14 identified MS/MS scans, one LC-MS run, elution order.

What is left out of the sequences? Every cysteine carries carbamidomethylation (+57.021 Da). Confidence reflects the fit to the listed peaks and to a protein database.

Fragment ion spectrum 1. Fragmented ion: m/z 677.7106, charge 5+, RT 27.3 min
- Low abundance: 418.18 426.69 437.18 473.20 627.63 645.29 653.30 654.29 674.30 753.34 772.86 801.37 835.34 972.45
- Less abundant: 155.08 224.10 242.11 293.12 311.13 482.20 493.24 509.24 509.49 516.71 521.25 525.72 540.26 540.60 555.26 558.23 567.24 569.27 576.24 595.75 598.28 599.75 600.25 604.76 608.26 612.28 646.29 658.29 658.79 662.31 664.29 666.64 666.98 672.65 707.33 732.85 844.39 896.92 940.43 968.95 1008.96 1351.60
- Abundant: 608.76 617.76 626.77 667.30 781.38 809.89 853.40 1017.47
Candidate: GSGTHSHGNQSTTVPGSSSGPLQNHQHVDSSSGR (0.99)
PTMs: none
Molecular formula: C134H210N50O54
Monoisotopic mass: 3383.5223 Da
Species: Homo sapiens
Observed mass: 3383.517 Da
Residues the ladder does not order: G1-N9, S30-R34
Labelled peaks: [(155.08, "internal-PG"), (224.10, "internal-PGS-H2O"), (242.11, "internal-PGS"), (418.18, "b9++"), (473.20, "b10-H2O++"), (482.20, "b10++"), (493.24, "y5+"), (516.71, "b11-H2O++"), (521.25, "y14+++"), (525.72, "b11++"), (540.26, "y15+++"), (540.60, "y15+++ M+1"), (555.26, "y10++"), (567.24, "b12-H2O++"), (569.27, "y16+++"), (576.24, "b12++"), (598.28, "y17+++"), (608.26, "y6+"), (612.28, "y11++"), (617.76, "b13-H2O++"), (626.77, "b13++"), (646.29, "y19+++"), (667.30, "b14-H2O++"), (674.30, "p-NH3^5"), (707.33, "y7+"), (732.85, "y13++"), (753.34, "b16++"), (772.86, "y14-NH3++"), (781.38, "y14++"), (801.37, "y15-NH3++"), (809.89, "y15++"), (835.34, "b9+"), (844.39, "y8+"), (853.40, "y16++"), (896.92, "y17++"), (940.43, "y18++"), (968.95, "y19++"), (972.45, "y9+"), (1008.96, "b22-NH3++"), (1017.47, "b22++"), (1351.60, "b14+")]

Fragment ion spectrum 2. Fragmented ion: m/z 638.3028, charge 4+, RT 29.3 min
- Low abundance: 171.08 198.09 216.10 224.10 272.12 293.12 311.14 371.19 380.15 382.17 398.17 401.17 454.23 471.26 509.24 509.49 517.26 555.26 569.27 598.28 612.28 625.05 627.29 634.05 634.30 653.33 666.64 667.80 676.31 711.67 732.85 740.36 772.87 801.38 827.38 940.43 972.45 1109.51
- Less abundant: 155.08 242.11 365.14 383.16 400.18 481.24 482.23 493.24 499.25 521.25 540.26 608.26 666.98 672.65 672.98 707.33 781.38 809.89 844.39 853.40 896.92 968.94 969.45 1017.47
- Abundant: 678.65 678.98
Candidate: QSTTVPGSSSGPLQNHQHVDSSSGR (0.99)
PTMs: none
Molecular formula: C102H164N36O41
Monoisotopic mass: 2549.1855 Da
Species: Homo sapiens
Observed mass: 2549.182 Da
Residues the ladder does not order: Q1-S2, S21-R25
Labelled peaks: [(155.08, "internal-PG"), (198.09, "b2-H2O+"), (216.10, "b2+"), (224.10, "internal-PGS-H2O"), (242.11, "internal-PGS"), (400.18, "b4-H2O+"), (401.17, "b4-NH3+"), (493.24, "y5+"), (499.25, "b5-H2O+"), (517.26, "b5+"), (521.25, "y14+++"), (540.26, "y15+++"), (555.26, "y10++"), (569.27, "y16+++"), (598.28, "y17+++"), (608.26, "y6+"), (612.28, "y11++"), (627.29, "y18+++"), (634.05, "p-NH3++++"), (634.30, "p-NH3++++ M+1"), (653.33, "b7-H2O+"), (667.80, "y12-NH3++"), (676.31, "y12++"), (678.65, "y20+++"), (678.98, "y20+++ M+1"), (707.33, "y7+"), (711.67, "y21+++"), (732.85, "y13++"), (740.36, "b8-H2O+"), (772.87, "y14-NH3++"), (781.38, "y14++"), (801.38, "y15-NH3++"), (809.89, "y15++"), (827.38, "b9-H2O+"), (844.39, "y8+"), (853.40, "y16++"), (896.92, "y17++"), (940.43, "y18++"), (968.94, "y19++"), (969.45, "y19++ M+1"), (972.45, "y9+"), (1017.47, "y20++"), (1109.51, "y10+")]

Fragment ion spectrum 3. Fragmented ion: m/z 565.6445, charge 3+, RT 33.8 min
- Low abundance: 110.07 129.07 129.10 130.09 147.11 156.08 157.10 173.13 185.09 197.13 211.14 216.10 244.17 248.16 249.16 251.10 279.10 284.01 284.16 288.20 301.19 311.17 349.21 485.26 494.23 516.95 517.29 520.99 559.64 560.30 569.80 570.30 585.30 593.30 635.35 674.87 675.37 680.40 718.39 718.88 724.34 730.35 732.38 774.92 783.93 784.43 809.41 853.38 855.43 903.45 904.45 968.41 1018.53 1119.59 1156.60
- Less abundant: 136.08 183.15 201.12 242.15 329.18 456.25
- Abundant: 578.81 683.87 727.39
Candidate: GALSPLPRPNGTANTTK (0.99)
PTMs: none
Molecular formula: C72H123N23O24
Monoisotopic mass: 1693.9111 Da
Species: Homo sapiens
Observed mass: 1693.912 Da
Residues the ladder does not order: G1-A2, P7-R8, P9-N14
Labelled peaks: [(129.07, "b2+"), (129.10, "y1-H2O+"), (130.09, "y1-NH3+"), (147.11, "y1+"), (157.10, "internal-SP-CO"), (173.13, "internal-LS-CO"), (183.15, "internal-PL-CO"), (185.09, "internal-SP"), (201.12, "internal-LS"), (211.14, "internal-PL"), (216.10, "internal-NT"), (242.15, "b3+"), (248.16, "y2+"), (301.19, "a4+"), (311.17, "b4-H2O+"), (329.18, "b4+"), (349.21, "y3+"), (485.26, "y14+++"), (559.64, "p-H2O+++"), (569.80, "y11-H2O++"), (578.81, "y11++"), (635.35, "y12++"), (674.87, "y13-H2O++"), (683.87, "y13++"), (718.39, "y14-H2O++"), (718.88, "y14-NH3++"), (727.39, "y14++"), (783.93, "y15++"), (784.43, "y15++ M+1"), (903.45, "y9+"), (1156.60, "y11+")]

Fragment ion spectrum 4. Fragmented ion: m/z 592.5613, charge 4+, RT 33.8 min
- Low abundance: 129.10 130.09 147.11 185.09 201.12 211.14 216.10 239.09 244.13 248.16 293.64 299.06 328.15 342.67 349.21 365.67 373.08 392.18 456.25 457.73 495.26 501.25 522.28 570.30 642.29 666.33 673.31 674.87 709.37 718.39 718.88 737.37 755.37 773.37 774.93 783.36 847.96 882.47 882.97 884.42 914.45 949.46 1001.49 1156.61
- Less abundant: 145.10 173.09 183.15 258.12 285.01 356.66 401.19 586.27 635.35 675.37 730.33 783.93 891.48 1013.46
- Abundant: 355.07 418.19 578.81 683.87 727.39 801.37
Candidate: RM[+15.9949]NPASGALSPLPRPNGTANTTK (0.99)
PTMs: oxidation on M2
Molecular formula: C98H167N33O33S
Monoisotopic mass: 2366.2125 Da
Species: Homo sapiens
Observed mass: 2366.216 Da
Residues the ladder does not order: R1-N3, P11-L12, P13-N20
Labelled peaks: [(129.10, "y1-H2O+"), (130.09, "y1-NH3+"), (145.10, "internal-TA-CO"), (147.11, "y1+"), (173.09, "internal-TA"), (183.15, "internal-PL-CO"), (185.09, "internal-SP"), (201.12, "internal-LS"), (211.14, "internal-PL"), (216.10, "internal-NT"), (248.16, "y2+"), (258.12, "b4++"), (293.64, "b5++"), (328.15, "b6-H2O++"), (349.21, "y3+"), (356.66, "b7-H2O++"), (365.67, "b7++"), (392.18, "b8-H2O++"), (401.19, "b8++"), (418.19, "b3+"), (456.25, "y13+++"), (457.73, "b9++"), (501.25, "b10++"), (522.28, "b5-CH4SO+"), (570.30, "y11-NH3++"), (578.81, "y11++"), (586.27, "b5+"), (666.33, "b7-CH4SO+"), (673.31, "b6+"), (674.87, "y13-H2O++"), (683.87, "y13++"), (718.39, "y14-H2O++"), (718.88, "y14-NH3++"), (727.39, "y14++"), (730.33, "b7+"), (737.37, "b8-CH4SO+"), (773.37, "a8+"), (774.93, "y15-H2O++"), (783.36, "b8-H2O+"), (783.93, "y15++"), (801.37, "b8+"), (847.96, "y17++"), (882.47, "y18-H2O++"), (882.97, "y18-H2O++ M+1"), (891.48, "y18++"), (914.45, "b9+"), (1001.49, "b10+"), (1156.61, "y11+")]

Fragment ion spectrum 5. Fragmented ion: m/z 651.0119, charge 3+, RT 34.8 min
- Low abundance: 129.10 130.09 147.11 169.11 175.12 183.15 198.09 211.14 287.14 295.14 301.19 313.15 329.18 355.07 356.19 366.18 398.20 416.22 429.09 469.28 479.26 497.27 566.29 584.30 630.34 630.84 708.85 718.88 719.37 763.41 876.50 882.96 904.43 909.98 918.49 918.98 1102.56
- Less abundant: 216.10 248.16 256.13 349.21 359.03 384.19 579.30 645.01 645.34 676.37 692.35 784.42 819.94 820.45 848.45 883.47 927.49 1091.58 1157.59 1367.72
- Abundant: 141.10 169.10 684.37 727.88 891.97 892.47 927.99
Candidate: PASGALSPLPRPN[+0.9840]GTANTTK (0.99)
PTMs: deamidation on N13
Molecular formula: C83H139N25O29
Monoisotopic mass: 1950.0171 Da
Species: Homo sapiens
Observed mass: 1950.014 Da
Residues the ladder does not order: P8-L9, P10-R11, P12-N13, G14-N17
Labelled peaks: [(129.10, "y1-H2O+"), (130.09, "y1-NH3+"), (141.10, "a2+"), (147.11, "y1+"), (169.10, "b2+"), (183.15, "internal-PL-CO"), (198.09, "internal-NT-H2O"), (211.14, "internal-PL"), (216.10, "internal-NT"), (248.16, "y2+"), (256.13, "b3+"), (287.14, "internal-TAN"), (295.14, "b4-H2O+"), (313.15, "b4+"), (329.18, "internal-SGAL"), (349.21, "y3+"), (356.19, "a5+"), (366.18, "b5-H2O+"), (384.19, "b5+"), (469.28, "a6+"), (479.26, "b6-H2O+"), (497.27, "b6+"), (566.29, "b7-H2O+"), (579.30, "y11++"), (584.30, "b7+"), (630.34, "b13++"), (630.84, "b13++ M+1"), (645.01, "p-H2O+++"), (645.34, "p-NH3+++"), (684.37, "y13++"), (692.35, "y7+"), (718.88, "y14-H2O++"), (719.37, "y14-NH3++"), (727.88, "y14++"), (784.42, "y15++"), (819.94, "y16++"), (848.45, "y17++"), (882.96, "y18-H2O++"), (883.47, "y18-H2O++ M+1"), (891.97, "y18++"), (892.47, "y18++ M+1"), (904.43, "y9+"), (918.49, "y19-H2O++"), (918.98, "y19-NH3++"), (927.49, "y19++"), (927.99, "y19++ M+1"), (1157.59, "y11+"), (1367.72, "y13+")]

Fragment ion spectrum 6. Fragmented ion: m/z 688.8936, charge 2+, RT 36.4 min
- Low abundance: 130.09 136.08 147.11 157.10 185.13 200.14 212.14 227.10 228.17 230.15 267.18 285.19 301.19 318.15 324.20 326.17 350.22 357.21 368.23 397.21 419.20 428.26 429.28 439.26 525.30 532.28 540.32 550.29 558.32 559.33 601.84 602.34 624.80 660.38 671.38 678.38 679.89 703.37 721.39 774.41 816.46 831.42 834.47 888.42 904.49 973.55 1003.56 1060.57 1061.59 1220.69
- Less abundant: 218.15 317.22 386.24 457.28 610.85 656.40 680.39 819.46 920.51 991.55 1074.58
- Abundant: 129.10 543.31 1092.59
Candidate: KRTATYLPEVAK (0.90)
PTMs: none
Molecular formula: C62H105N17O18
Monoisotopic mass: 1375.7823 Da
Observed mass: 1375.773 Da
Residues the ladder does not order: K1-R2, P8-E9
Labelled peaks: [(129.10, "y1-H2O+"), (130.09, "y1-NH3+"), (136.08, "Y immonium"), (147.11, "y1+"), (200.14, "y2-H2O+"), (218.15, "y2+"), (227.10, "internal-PE"), (317.22, "y3+"), (326.17, "internal-PEV"), (397.21, "internal-PEVA"), (525.30, "y5-H2O+"), (543.31, "y5+"), (656.40, "y6+"), (679.89, "p-H2O++"), (680.39, "p-NH3++"), (819.46, "y7+"), (920.51, "y8+"), (991.55, "y9+"), (1060.57, "b9+"), (1074.58, "y10-H2O+"), (1092.59, "y10+")]

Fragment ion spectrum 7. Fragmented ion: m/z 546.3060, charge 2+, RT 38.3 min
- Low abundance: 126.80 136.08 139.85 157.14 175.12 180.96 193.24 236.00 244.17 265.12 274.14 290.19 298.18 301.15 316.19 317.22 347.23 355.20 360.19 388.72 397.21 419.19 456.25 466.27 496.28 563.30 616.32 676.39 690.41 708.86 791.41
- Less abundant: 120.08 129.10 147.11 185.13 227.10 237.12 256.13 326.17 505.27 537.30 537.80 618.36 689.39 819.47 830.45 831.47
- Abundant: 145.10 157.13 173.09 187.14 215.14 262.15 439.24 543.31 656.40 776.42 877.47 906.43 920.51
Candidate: TLTSALKDSR (0.99)
PTMs: none
Molecular formula: C45H82N14O17
Monoisotopic mass: 1090.5982 Da
Observed mass: 1090.597 Da
Residues the ladder does not order: T1-L2, K7-D8
Labelled peaks: [(157.13, "internal-AL-CO"), (175.12, "y1+"), (185.13, "internal-AL"), (187.14, "a2+"), (215.14, "b2+"), (262.15, "y2+"), (298.18, "b3-H2O+"), (316.19, "b3+"), (388.72, "y7++"), (439.24, "y8++"), (456.25, "b5-H2O+"), (505.27, "y4+"), (537.30, "p-H2O++"), (537.80, "p-NH3++"), (618.36, "y5+"), (689.39, "y6+"), (776.42, "y7+"), (830.45, "b8+"), (877.47, "y8+")]
Likely co-fragmented peptide: TATYLPEVAK (2+), giving y1+ 147.11, b2+ 173.09, b3+ 274.14, y3+ 317.22, y5+ 543.31, y6+ 656.40, y7+ 819.47, y8+ 920.51

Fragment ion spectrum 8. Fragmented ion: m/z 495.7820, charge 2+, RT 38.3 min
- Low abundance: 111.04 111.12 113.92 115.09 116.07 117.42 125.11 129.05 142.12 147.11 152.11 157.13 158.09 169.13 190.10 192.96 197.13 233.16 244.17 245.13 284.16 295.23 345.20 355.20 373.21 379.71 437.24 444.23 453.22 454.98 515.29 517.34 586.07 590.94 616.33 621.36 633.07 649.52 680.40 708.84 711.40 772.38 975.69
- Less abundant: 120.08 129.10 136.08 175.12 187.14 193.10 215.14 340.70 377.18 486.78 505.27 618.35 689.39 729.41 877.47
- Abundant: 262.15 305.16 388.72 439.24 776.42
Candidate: LTSALKDSR (0.99)
PTMs: none
Molecular formula: C41H75N13O15
Monoisotopic mass: 989.5506 Da
Observed mass: 989.549 Da
Residues the ladder does not order: none
Labelled peaks: [(158.09, "y1-NH3+"), (175.12, "y1+"), (187.14, "a2+"), (197.13, "b2-H2O+"), (215.14, "b2+"), (245.13, "y2-NH3+"), (262.15, "y2+"), (284.16, "b3-H2O+"), (345.20, "y6++"), (355.20, "b4-H2O+"), (373.21, "b4+"), (377.18, "y3+"), (379.71, "y7-H2O++"), (388.72, "y7++"), (439.24, "y8++"), (486.78, "p-H2O++"), (505.27, "y4+"), (618.35, "y5+"), (689.39, "y6+"), (711.40, "b7-H2O+"), (729.41, "b7+"), (776.42, "y7+"), (877.47, "y8+")]

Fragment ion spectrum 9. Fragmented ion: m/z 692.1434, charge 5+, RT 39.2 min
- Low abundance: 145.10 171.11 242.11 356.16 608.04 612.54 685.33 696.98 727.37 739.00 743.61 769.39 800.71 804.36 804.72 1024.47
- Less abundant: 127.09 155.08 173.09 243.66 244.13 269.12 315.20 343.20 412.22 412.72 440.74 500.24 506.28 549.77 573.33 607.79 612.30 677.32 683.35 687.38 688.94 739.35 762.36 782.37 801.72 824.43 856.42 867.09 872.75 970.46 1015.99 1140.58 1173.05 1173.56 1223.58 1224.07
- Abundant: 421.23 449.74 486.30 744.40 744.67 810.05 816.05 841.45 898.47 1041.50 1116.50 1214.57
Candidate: SGPLQNHQHVDSSSGRENVSDLTLGPGNSPITR (0.90)
PTMs: none
Molecular formula: C142H230N48O53
Monoisotopic mass: 3455.6778 Da
Species: Homo sapiens
Observed mass: 3455.681 Da
Residues the ladder does not order: S1-P3, L4-H9, D11-V19, S20-D21, P30-R33
Labelled peaks: [(127.09, "internal-GP-CO"), (155.08, "internal-GP"), (171.11, "internal-LG"), (242.11, "b3+"), (243.66, "y4++"), (269.12, "internal-PGN"), (356.16, "internal-PGNS"), (412.22, "y8-H2O++"), (412.72, "y8-NH3++"), (421.23, "y8++"), (440.74, "y9-H2O++"), (449.74, "y9++"), (486.30, "y4+"), (500.24, "b9++"), (506.28, "y10++"), (549.77, "b10++"), (573.33, "y5+"), (677.32, "b19+++"), (687.38, "y6+"), (727.37, "y7-NH3+"), (744.40, "y7+"), (744.67, "b21+++"), (782.37, "b22+++"), (816.05, "b23+++"), (824.43, "y8-NH3+"), (841.45, "y8+"), (872.75, "b25+++"), (898.47, "y9+"), (1116.50, "b21++"), (1173.05, "b22++"), (1173.56, "b22++ M+1"), (1214.57, "b23-H2O++"), (1223.58, "b23++"), (1224.07, "b23++ M+1")]

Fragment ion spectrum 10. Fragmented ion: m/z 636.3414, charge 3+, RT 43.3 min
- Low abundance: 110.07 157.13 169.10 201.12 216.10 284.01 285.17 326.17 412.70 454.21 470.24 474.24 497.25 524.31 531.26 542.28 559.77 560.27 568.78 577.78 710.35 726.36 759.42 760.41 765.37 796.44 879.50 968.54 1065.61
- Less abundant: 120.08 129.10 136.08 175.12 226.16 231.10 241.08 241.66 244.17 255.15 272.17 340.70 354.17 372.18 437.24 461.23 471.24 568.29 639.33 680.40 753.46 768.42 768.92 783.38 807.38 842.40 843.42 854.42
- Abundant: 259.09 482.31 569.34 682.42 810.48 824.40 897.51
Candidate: [+42.0106]-SPITRMNPASGALSPLPR (0.99)
PTMs: acetylation on the N-terminus
Molecular formula: C82H139N25O25S
Monoisotopic mass: 1906.0095 Da
Species: Homo sapiens
Observed mass: 1906.002 Da
Residues the ladder does not order: S1-N7, P15-L16
Labelled peaks: [(169.10, "internal-PA"), (175.12, "y1+"), (201.12, "internal-LS"), (216.10, "internal-ASG"), (241.66, "y4++"), (255.15, "y2-NH3+"), (272.17, "y2+"), (285.17, "y5++"), (412.70, "b7-H2O++"), (461.23, "b8-H2O++"), (470.24, "b8++"), (482.31, "y4+"), (497.25, "b9-NH3++"), (524.31, "y11-H2O++"), (568.78, "b11-H2O++"), (569.34, "y5+"), (577.78, "b11++"), (682.42, "y6+"), (710.35, "b6-H2O+"), (753.46, "y7+"), (810.48, "y8+"), (824.40, "b7-H2O+"), (842.40, "b7+"), (879.50, "y9-H2O+"), (897.51, "y9+"), (968.54, "y10+"), (1065.61, "y11+")]

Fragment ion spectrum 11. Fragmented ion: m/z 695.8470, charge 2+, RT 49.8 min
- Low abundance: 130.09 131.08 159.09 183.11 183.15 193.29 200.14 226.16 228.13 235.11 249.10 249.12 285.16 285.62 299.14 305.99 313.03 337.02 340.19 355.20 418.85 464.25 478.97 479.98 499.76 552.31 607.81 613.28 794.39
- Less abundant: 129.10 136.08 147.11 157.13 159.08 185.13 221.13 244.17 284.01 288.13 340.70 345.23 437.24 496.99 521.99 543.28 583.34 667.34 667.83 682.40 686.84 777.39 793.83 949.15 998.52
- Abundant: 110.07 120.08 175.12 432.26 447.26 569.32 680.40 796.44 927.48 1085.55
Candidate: GTFSAMNLHSGLR (0.99)
PTMs: none
Molecular formula: C59H95N19O18S
Monoisotopic mass: 1389.6823 Da
Observed mass: 1389.679 Da
Residues the ladder does not order: G11-L12
Labelled peaks: [(110.07, "H immonium"), (120.08, "F immonium"), (131.08, "a2+"), (159.08, "b2+"), (175.12, "y1+"), (200.14, "internal-NL-CO"), (221.13, "internal-TF-CO"), (228.13, "internal-NL"), (235.11, "internal-FS"), (249.12, "internal-TF"), (288.13, "b3-H2O+"), (345.23, "y3+"), (432.26, "y4+"), (464.25, "y8++"), (499.76, "y9++"), (543.28, "y10++"), (569.32, "y5+"), (607.81, "y11-H2O++"), (667.34, "y12++"), (682.40, "y6+"), (686.84, "p-H2O++"), (796.44, "y7+"), (927.48, "y8+"), (998.52, "y9+"), (1085.55, "y10+")]

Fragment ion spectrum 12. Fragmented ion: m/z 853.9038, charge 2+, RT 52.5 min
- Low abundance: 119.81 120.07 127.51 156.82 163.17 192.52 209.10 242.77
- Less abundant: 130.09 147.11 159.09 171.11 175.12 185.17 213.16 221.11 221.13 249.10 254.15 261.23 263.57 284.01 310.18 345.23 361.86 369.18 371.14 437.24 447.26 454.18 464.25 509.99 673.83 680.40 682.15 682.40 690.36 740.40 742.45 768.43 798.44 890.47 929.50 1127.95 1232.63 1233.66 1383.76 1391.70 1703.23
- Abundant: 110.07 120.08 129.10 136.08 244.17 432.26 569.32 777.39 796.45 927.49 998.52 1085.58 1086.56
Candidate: [+43.0058]-CIGTFSAMNLHSGLR (0.90)
PTMs: carbamylation on the N-terminus
Molecular formula: C71H115N23O22S2
Monoisotopic mass: 1705.8028 Da
Observed mass: 1705.793 Da
Residues the ladder does not order: C1-T4, F5-S6, G13-L14
Labelled peaks: [(110.07, "H immonium"), (120.08, "F immonium"), (175.12, "y1+"), (345.23, "y3+"), (432.26, "y4+"), (464.25, "y8++"), (569.32, "y5+"), (682.40, "y6+"), (796.45, "y7+"), (927.49, "y8+"), (998.52, "y9+"), (1232.63, "y11+")]

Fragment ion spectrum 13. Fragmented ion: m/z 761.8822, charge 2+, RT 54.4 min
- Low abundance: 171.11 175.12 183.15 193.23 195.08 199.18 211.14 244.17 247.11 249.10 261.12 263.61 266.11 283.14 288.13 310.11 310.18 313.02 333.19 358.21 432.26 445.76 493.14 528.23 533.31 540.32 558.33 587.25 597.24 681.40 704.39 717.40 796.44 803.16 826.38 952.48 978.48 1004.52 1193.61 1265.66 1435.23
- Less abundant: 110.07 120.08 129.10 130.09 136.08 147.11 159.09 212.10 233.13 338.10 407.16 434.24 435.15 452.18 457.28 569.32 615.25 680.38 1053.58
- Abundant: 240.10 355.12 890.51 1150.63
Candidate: [+42.0106]-TNDPYPLFVTWK (0.99)
PTMs: acetylation on the N-terminus
Molecular formula: C74H103N15O20
Monoisotopic mass: 1521.7504 Da
Species: Homo sapiens
Observed mass: 1521.750 Da
Residues the ladder does not order: T1-N2, P6-L7
Labelled peaks: [(120.08, "F immonium"), (129.10, "y1-H2O+"), (130.09, "y1-NH3+"), (136.08, "Y immonium"), (147.11, "y1+"), (159.09, "W immonium"), (183.15, "internal-PL-CO"), (211.14, "internal-PL"), (233.13, "internal-PY-CO"), (240.10, "b2-H2O+"), (261.12, "internal-PY"), (288.13, "internal-TW"), (333.19, "y2+"), (355.12, "b3-H2O+"), (358.21, "internal-PLF"), (434.24, "y3+"), (445.76, "y7++"), (452.18, "b4-H2O+"), (457.28, "internal-PLFV"), (533.31, "y4+"), (558.33, "internal-PLFVT"), (615.25, "b5-H2O+"), (680.38, "y5+"), (717.40, "internal-PYPLFV"), (890.51, "y7+"), (1053.58, "y8+"), (1150.63, "y9+"), (1265.66, "y10+")]

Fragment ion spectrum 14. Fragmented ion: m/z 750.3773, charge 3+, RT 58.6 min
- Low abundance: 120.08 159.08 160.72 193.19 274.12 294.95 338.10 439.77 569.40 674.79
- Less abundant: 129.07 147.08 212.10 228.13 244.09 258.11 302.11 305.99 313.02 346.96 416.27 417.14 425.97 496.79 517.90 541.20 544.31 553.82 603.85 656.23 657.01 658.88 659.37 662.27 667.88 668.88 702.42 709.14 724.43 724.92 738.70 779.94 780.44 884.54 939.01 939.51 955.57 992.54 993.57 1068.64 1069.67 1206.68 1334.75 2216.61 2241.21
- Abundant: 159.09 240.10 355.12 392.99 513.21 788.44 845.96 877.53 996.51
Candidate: EQDWDQIQTIDSLLRKGGF (0.90)
PTMs: none
Molecular formula: C99H153N27O33
Monoisotopic mass: 2248.1124 Da
Species: Homo sapiens
Observed mass: 2248.110 Da
Residues the ladder does not order: E1-Q2, Q6-I7, T9-I10, S12-F19
Labelled peaks: [(120.08, "F immonium"), (159.09, "W immonium"), (240.10, "b2-H2O+"), (244.09, "internal-QD"), (258.11, "b2+"), (274.12, "internal-DW-CO"), (302.11, "internal-DW"), (355.12, "b3-H2O+"), (417.14, "internal-DWD"), (496.79, "y9++"), (541.20, "b4-H2O+"), (544.31, "y10-H2O++"), (603.85, "y11++"), (656.23, "b5-H2O+"), (658.88, "y12-H2O++"), (659.37, "y12-NH3++"), (667.88, "y12++"), (779.94, "y14-NH3++"), (788.44, "y14++"), (845.96, "y15++"), (877.53, "y8+"), (939.01, "y16++"), (939.51, "y16++ M+1"), (992.54, "y9+"), (996.51, "y17++"), (1206.68, "y11+"), (1334.75, "y12+")]

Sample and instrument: The sample material stems from Homo sapiens. Fragmentation type: HCD.